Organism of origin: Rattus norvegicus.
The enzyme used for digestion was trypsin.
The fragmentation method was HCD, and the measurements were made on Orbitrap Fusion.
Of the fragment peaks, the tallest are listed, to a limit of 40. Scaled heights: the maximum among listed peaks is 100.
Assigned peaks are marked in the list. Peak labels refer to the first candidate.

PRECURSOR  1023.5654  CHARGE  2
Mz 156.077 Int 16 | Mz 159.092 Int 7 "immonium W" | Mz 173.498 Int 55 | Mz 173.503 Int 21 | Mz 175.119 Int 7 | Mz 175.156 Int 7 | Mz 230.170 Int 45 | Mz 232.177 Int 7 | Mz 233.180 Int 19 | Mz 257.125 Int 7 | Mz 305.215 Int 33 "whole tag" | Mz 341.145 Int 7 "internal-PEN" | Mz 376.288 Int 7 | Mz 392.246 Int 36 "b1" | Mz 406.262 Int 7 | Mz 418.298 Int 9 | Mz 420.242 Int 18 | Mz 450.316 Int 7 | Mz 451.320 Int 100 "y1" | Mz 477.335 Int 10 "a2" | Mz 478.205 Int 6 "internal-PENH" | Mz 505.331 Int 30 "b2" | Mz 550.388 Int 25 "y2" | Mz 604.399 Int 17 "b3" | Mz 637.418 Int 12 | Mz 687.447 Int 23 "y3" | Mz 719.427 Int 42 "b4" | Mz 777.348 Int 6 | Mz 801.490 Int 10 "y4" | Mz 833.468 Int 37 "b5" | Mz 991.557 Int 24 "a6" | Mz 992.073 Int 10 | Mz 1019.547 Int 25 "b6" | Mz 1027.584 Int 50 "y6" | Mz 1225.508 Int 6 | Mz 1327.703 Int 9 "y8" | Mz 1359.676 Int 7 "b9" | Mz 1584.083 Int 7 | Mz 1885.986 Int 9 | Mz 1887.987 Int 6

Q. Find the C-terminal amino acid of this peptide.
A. Lysine, K.

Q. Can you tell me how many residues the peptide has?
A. Its length is 12 residues.

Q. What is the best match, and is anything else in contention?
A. (tmtpro)-SIVDNWPENHVK(tmtpro)
How sure: 99%